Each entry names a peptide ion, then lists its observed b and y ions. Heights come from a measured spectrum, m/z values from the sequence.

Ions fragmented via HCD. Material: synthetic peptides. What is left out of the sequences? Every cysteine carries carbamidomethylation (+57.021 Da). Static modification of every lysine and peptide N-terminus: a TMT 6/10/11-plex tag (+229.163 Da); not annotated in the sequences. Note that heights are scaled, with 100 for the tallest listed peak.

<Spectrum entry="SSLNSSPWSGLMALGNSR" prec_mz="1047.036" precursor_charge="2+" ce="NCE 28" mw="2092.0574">
<mz_values>1660.86 1576.75 1547.77 1462.71 1375.68 1345.69 1288.65 1175.59 1088.56 1005.51 918.48 805.43 748.38 718.39 631.36 617.34 546.30 517.32 433.22 404.23 317.20</mz_values>
<intensity_values>13 15 13 18 23 18 92 13 13 23 23 100 10 36 33 15 23 31 23 23 26</intensity_values>
<annotation>"b14" "y15" "b13" "y14" "y13" "b11" "y12" "b9" "b8" "y10" "y9" "b6" "y7" "b5" "b4" "y6" "y5" "b3" "y4" "b2" "b1"</annotation>
</Spectrum>

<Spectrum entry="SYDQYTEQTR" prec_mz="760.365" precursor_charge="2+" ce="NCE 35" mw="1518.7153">
<mz_values>1244.56 1203.53 1116.50 1040.46 987.46 925.44 886.41 797.38 723.35 634.32 595.29 533.27 480.27 404.23 317.20 276.17 175.12</mz_values>
<intensity_values>3 6 10 7 8 42 18 8 43 9 100 8 15 42 50 14 72</intensity_values>
<annotation>"b8" "y9" "b7" "y8" "b6" "y7" "b5" "y6" "b4" "y5" "b3" "y4" "b2" "y3" "b1" "y2" "y1"</annotation>
</Spectrum>

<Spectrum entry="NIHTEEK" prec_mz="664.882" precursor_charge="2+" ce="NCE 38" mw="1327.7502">
<mz_values>985.55 953.49 872.47 824.45 735.41 695.40 634.36 594.36 505.32 493.28 457.30 436.74 376.28 344.21</mz_values>
<intensity_values>19 13 66 15 70 14 33 33 36 4 62 12 63 100</intensity_values>
<annotation>"y6" "b6" "y5" "b5" "y4" "b4" "y3" "b3" "y2" "y6^2+" "b2" "y5^2+" "y1" "b1"</annotation>
</Spectrum>

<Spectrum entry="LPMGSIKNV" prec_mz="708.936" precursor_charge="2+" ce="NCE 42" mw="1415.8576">
<mz_values>1074.62 977.57 846.52 828.49 789.50 715.40 702.47 650.40 628.37 593.38 589.39 571.35 537.81 440.31 343.25</mz_values>
<intensity_values>50 9 22 6 7 11 9 1 6 3 35 6 2 6 100</intensity_values>
<annotation>"y8" "y7" "y6" "b6" "y5" "b5" "y4" "b8^2+" "b4" "b7^2+" "y3" "b3" "y8^2+" "b2" "b1"</annotation>
</Spectrum>

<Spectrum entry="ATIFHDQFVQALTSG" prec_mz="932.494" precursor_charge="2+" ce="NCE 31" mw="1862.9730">
<mz_values>1288.69 1189.62 1042.55 914.49 851.46 800.94 799.47 744.40 708.88 662.41 644.85 595.31 576.30 521.78 515.34 402.26 301.21 264.12 163.07</mz_values>
<intensity_values>11 10 8 16 4 8 11 82 100 16 76 92 3 65 9 4 3 4 1</intensity_values>
<annotation>"b9" "b8" "b7" "b6" "b13^2+" "b12^2+" "b5" "b11^2+" "b10^2+" "b4" "b9^2+" "b8^2+" "y6" "b7^2+" "b3" "b2" "b1" "y3" "y2"</annotation>
</Spectrum>

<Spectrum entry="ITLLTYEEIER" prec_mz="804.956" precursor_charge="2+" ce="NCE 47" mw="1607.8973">
<mz_values>1266.66 1165.61 1063.62 1052.53 939.44 934.58 838.39 771.52 675.33 670.47 557.39 546.29 444.30 417.25 343.25 304.16 175.12</mz_values>
<intensity_values>2 2 3 2 4 2 4 18 4 27 48 15 61 21 58 14 100</intensity_values>
<annotation>"y10" "y9" "b7" "y8" "y7" "b6" "y6" "b5" "y5" "b4" "b3" "y4" "b2" "y3" "b1" "y2" "y1"</annotation>
</Spectrum>

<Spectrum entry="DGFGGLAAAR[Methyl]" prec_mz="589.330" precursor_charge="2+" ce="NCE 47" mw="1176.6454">
<mz_values>918.49 847.45 833.46 776.41 663.33 629.37 606.31 572.35 549.29 515.33 402.22 345.20 331.21 260.17 189.13</mz_values>
<intensity_values>4 23 29 46 88 9 14 4 13 2 18 41 5 5 100</intensity_values>
<annotation>"b8" "b7" "y9" "b6" "b5" "y7" "b4" "y6" "b3" "y5" "b2" "b1" "y3" "y2" "y1"</annotation>
</Spectrum>

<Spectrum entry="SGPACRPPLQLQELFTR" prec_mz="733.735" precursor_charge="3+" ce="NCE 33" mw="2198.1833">
<mz_values>1341.75 1244.70 1034.56 1013.04 962.52 942.00 913.49 906.50 888.99 858.45 832.44 793.42 767.92 749.43 703.89 702.34 671.38 665.36 647.35 622.85 583.32 542.31 536.32 429.73 423.24 374.22 317.20 276.17 175.12</mz_values>
<intensity_values>28 7 8 21 19 24 16 13 41 5 85 8 22 8 21 10 47 6 24 6 11 21 39 100 7 19 25 10 53</intensity_values>
<annotation>"y11" "y10" "y8" "b16^2+" "b15^2+" "y16^2+" "y15^2+" "y7" "b14^2+" "b6" "b13^2+" "y6" "b12^2+" "y12^2+" "b11^2+" "b5" "y11^2+" "y5" "b10^2+" "y10^2+" "b9^2+" "b4" "y4" "b6^2+" "y3" "b2" "b1" "y2" "y1"</annotation>
</Spectrum>

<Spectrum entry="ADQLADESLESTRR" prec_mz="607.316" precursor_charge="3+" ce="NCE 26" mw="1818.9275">
<mz_values>843.44 823.42 702.86 657.38 544.29 489.25 424.73 416.23 260.15 175.12</mz_values>
<intensity_values>67 33 33 17 33 100 33 33 17 50</intensity_values>
<annotation>"b6" "b13^2+" "y12^2+" "b4" "b3" "y8^2+" "y7^2+" "b2" "y4^2+" "y1"</annotation>
</Spectrum>

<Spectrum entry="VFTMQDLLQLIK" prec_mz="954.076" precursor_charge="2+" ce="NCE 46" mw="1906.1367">
<mz_values>1305.71 1177.65 1064.56 951.48 843.59 836.45 730.50 708.40 602.44 577.35 489.36 476.31 376.28 329.24</mz_values>
<intensity_values>2 7 19 97 4 12 5 21 12 51 25 58 66 100</intensity_values>
<annotation>"b9" "b8" "b7" "b6" "y5" "b5" "y4" "b4" "y3" "b3" "y2" "b2" "y1" "b1"</annotation>
</Spectrum>

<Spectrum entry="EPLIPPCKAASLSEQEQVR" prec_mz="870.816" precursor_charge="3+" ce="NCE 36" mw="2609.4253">
<mz_values>1929.01 1831.95 1574.87 1217.61 1169.13 1146.57 1126.62 1105.10 1075.54 1040.58 1021.55 988.51 976.55 965.01 916.48 912.03 875.42 868.51 867.95 811.97 787.94 768.45 732.94 697.42 682.43 659.35 569.35 531.29 456.27 402.25 359.21 274.19 175.12</mz_values>
<intensity_values>6 2 1 9 1 9 20 3 8 2 5 3 3 100 14 2 7 3 3 3 3 5 5 6 58 9 44 2 8 7 73 2 15</intensity_values>
<annotation>"y15" "y14" "y12" "y11" "b17^2+" "y10" "y18^2+" "b16^2+" "y9" "b15^2+" "y16^2+" "y8" "b14^2+" "y15^2+" "y14^2+" "b13^2+" "y7" "b12^2+" "y13^2+" "b11^2+" "y12^2+" "b10^2+" "b9^2+" "b8^2+" "b4" "y5" "b3" "y4" "b2" "y3" "b1" "y2" "y1"</annotation>
</Spectrum>